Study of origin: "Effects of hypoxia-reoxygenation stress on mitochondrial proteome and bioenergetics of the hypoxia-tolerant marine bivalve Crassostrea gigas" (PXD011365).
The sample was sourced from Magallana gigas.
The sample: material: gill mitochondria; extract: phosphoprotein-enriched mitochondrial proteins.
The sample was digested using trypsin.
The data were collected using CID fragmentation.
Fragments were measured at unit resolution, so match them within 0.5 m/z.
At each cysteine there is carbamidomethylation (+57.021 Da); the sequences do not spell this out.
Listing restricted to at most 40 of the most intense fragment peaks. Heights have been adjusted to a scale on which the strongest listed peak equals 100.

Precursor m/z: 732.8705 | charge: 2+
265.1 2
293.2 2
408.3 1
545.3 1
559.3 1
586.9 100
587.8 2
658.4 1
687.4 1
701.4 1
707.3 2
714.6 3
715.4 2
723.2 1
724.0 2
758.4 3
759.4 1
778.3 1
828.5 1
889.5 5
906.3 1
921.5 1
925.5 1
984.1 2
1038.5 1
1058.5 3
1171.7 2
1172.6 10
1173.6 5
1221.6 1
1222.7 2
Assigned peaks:
586.9	y9^2+
1172.6	y9
1173.6	y9 isotope
889.5	y7
1058.5	y8-NH3
758.4	y6
293.2	b2
707.3	b5
906.3	b7
559.3	y4
759.4	y6 isotope
778.3	b6
Possible peptides: {"YEPWMAQWILK": 0.99}
Modifications: none
Chemical formula: C72H101N15O16S
Precursor error: -0.5 ppm
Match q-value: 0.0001
Order not fixed by the main ion series: Y1-E2, P3-W4, W8-K11